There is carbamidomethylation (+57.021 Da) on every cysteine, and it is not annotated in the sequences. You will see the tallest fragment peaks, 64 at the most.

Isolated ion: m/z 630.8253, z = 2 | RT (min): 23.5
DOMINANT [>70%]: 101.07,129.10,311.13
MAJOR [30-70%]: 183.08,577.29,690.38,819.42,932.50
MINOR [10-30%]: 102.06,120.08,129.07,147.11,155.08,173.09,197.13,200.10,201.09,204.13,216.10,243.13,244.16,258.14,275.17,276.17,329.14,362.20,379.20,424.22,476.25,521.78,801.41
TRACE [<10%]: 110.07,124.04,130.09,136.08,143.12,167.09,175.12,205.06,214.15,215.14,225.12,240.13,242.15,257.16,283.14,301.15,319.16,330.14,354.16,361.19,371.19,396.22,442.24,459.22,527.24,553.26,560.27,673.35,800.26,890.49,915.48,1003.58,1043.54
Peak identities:
m/z 147.11: y1
m/z 275.17: y2
m/z 362.20: y3
m/z 476.25: y4
m/z 577.29: y5
m/z 690.38: y6
m/z 819.42: y7
m/z 932.50: y8
m/z 201.09: b2
m/z 329.14: b3
m/z 129.10: y1-H2O
m/z 130.09: y1-NH3
m/z 257.16: y2-H2O
m/z 258.14: y2-NH3
m/z 459.22: y4-NH3
m/z 560.27: y5-NH3
m/z 673.35: y6-NH3
m/z 801.41: y7-H2O
m/z 915.48: y8-NH3
m/z 1043.54: y9-NH3
m/z 521.78: y9-H2O^2+
m/z 183.08: b2-H2O
m/z 311.13: b3-H2O
m/z 424.22: b4-H2O
m/z 553.26: b5-H2O
m/z 102.06: a1
m/z 173.09: a2
m/z 301.15: a3
m/z 197.13: int(IT-H2O)
m/z 200.10: int(AQ)
m/z 214.15: int(QL-CO)
m/z 215.14: int(IT)
m/z 216.10: int(TN)
m/z 225.12: int(LE-H2O)
m/z 242.15: int(QL)
m/z 243.13: int(LE)
m/z 371.19: int(QLE)
m/z 101.07: imm(Q)
Plausible peptides:
#1 EAQLEITNSQK (0.99)
Modified residues: none | Molecular formula: C52H89N15O21 | Theoretical neutral mass: 1259.6357 Da | Bond coverage: 9 of 10 | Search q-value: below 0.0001 | Protein's organism: Phaeodactylum tricornutum | Order not shown by the fragments: E1-A2

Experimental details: The analysed material came from Phaeodactylum tricornutum. Conditions of this sample: material: cells. Enzyme: trypsin. Instrument used: Q Exactive Plus.